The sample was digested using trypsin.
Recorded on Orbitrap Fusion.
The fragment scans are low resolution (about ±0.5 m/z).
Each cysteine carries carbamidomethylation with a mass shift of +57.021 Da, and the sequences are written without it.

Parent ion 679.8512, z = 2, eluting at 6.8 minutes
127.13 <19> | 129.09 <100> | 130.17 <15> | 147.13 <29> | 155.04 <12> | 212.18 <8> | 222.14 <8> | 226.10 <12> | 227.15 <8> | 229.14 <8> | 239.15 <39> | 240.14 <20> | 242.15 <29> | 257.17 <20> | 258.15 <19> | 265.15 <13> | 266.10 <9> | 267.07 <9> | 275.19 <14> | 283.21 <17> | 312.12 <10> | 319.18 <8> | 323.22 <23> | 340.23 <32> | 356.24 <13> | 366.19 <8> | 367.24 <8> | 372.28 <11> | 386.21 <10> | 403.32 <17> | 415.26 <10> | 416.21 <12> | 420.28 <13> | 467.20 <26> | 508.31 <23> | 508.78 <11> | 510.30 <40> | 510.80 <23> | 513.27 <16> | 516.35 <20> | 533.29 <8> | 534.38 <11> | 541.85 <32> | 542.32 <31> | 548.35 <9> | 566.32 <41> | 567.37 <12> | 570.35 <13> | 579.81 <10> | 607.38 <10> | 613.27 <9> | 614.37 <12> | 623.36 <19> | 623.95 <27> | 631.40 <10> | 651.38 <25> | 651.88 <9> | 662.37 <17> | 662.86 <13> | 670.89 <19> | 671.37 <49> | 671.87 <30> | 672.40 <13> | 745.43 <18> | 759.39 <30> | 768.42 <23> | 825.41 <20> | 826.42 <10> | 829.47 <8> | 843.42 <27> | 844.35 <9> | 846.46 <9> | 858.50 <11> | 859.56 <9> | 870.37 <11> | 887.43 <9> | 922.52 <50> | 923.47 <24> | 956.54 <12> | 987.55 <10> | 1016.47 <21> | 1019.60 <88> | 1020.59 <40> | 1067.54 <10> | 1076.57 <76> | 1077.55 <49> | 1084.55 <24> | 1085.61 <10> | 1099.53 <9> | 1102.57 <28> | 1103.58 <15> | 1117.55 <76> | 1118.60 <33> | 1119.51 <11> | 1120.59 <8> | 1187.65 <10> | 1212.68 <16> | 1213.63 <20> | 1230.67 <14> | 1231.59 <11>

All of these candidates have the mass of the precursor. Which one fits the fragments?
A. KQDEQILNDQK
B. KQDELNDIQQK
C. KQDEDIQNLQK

The answer is B. Ion matches (b and y): 12 for A, 18 for B and 11 for C.

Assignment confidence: very strong
Matched peaks: y1 = 147.13, y2 = 275.19, y3 = 403.32, y4 = 516.35, y5 = 631.40, y6 = 745.43, y7 = 858.50, y8 = 987.55, y9 = 1102.57, y10 = 1230.67, b2 = 257.17, b3 = 372.28, b5 = 614.37, b7 = 843.42, b8 = 956.54, b9 = 1084.55, b10 = 1212.68, y1-H2O = 129.09, y3-NH3 = 386.21, b2-H2O = 239.15, b7-H2O = 825.41, b9-NH3 = 1067.54, a2 = 229.14, p-H2O++ = 670.89, b7 isotope = 844.35, b9 isotope = 1085.61, y9 isotope = 1103.58, y10 isotope = 1231.59